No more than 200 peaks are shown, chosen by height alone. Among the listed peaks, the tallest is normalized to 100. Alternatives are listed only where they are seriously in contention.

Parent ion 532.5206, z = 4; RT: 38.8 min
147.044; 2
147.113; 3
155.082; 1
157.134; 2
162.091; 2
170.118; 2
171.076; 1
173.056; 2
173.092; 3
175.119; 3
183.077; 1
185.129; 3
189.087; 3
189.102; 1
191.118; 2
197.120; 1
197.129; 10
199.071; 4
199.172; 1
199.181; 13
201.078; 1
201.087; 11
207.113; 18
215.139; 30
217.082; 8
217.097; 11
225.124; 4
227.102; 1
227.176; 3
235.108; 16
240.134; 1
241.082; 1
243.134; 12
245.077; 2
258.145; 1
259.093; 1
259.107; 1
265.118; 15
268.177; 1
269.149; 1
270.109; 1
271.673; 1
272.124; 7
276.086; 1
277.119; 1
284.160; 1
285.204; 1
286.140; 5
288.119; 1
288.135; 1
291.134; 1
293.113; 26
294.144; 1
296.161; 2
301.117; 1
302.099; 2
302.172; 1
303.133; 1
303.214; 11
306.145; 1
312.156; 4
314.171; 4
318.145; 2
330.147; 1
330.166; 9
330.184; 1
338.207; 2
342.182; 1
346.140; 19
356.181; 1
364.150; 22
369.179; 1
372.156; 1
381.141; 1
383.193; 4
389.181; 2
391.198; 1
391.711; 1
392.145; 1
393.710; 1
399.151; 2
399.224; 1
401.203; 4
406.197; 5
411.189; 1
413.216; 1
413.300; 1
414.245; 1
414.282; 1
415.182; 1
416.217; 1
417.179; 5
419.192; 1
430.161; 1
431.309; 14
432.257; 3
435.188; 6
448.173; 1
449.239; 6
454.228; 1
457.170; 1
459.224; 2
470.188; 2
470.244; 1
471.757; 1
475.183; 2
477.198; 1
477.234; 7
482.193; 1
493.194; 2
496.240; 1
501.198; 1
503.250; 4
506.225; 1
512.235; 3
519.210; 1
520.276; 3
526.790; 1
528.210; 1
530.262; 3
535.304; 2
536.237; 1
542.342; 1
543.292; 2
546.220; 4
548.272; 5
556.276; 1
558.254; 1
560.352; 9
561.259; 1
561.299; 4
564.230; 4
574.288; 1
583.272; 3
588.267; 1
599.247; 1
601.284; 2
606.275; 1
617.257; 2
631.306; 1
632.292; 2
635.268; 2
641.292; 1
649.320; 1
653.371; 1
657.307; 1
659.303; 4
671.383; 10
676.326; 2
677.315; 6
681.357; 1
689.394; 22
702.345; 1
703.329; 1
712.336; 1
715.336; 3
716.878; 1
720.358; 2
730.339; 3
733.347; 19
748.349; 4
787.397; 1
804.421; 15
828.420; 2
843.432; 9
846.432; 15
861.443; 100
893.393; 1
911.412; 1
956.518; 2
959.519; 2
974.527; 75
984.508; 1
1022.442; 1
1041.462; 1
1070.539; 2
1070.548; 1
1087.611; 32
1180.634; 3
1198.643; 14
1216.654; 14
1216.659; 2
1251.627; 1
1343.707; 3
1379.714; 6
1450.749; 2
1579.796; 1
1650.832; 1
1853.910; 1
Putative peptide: FSEIAEAYEILGDEEKRK (99%)
Modifications: none
Matched intensity: 79%
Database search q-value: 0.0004
Taxon: Plasmodium falciparum
Observed mass: 2126.053 Da
Stretches of unproven order: F1-S2
Matched peaks: y1 at 147.113 | IA-CO internal at 157.134 | GD internal at 173.056 | AE-CO internal at 173.092 | AE-H2O internal at 183.077 | IA internal at 185.129 | SE-CO internal at 189.087 | SE-H2O internal at 199.071 | IL-CO internal at 199.181 | AE internal at 201.087 | a2 at 207.113 | EI-CO internal at 215.139 | SE internal at 217.082 | b2-H2O at 217.097 | EI-H2O internal at 225.124 | IL internal at 227.176 | b2 at 235.108 | EK-H2O internal at 240.134 | EE-H2O internal at 241.082 | EI internal at 243.134 | DE internal at 245.077 | EK internal at 258.145 | EE internal at 259.093 | YE-CO internal at 265.118 | y4-H2O++ at 271.673 | AEA internal at 272.124 | y2-H2O at 285.204 | LGD internal at 286.140 | YE internal at 293.113 | EIA-H2O internal at 296.161 | GDE internal at 302.099 | y2 at 303.214 | SEI-H2O internal at 312.156 | EIA internal at 314.171 | SEI internal at 330.166 | b3-H2O at 346.140 | b3 at 364.150 | y6-H2O++ at 393.710 | ILGD internal at 399.224 | SEIA internal at 401.203 | YEI internal at 406.197 | y3-H2O at 413.300 | EKR internal at 414.245 | y3-NH3 at 414.282 | LGDE internal at 415.182 | y3 at 431.309 | AEAY internal at 435.188 | a4 at 449.239 | b4-H2O at 459.224 | b4 at 477.234 | EAYE internal at 493.194 | a5 at 520.276 | b5-H2O at 530.262 | y9-H2O++ at 535.304 | y4-H2O at 542.342 | EEKR internal at 543.292 | b5 at 548.272 | y4 at 560.352 | a6 at 649.320 | b6-H2O at 659.303 | y5-H2O at 671.383 | b6 at 677.315 | y11-H2O++ at 681.357 | y5 at 689.394 | y12-H2O++ at 716.878 | a7 at 720.358 | b7-H2O at 730.339 | b7 at 748.349 | y6-NH3 at 787.397 | y6 at 804.421 | y7-H2O at 843.432 | y7 at 861.443 | b8 at 911.412 | y8-H2O at 956.518 | y8 at 974.527 | b9-H2O at 1022.442 | y9 at 1087.611 | y10-H2O at 1198.643 | y10 at 1216.654 | y11 at 1379.714 | y12 at 1450.749 | y13 at 1579.796 | y14 at 1650.832

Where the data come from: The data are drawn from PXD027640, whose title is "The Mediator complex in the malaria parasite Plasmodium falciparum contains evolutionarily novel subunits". The sample was taken from Plasmodium falciparum 3D7. Co-immunoprecipitation of HA-tagged PfMed31 from P. falciparum 3D7 parasites; bound proteins analysed by LC-MS/MS on a Q Exactive. Peptides were generated by digestion with trypsin. Instrument of acquisition: Q Exactive.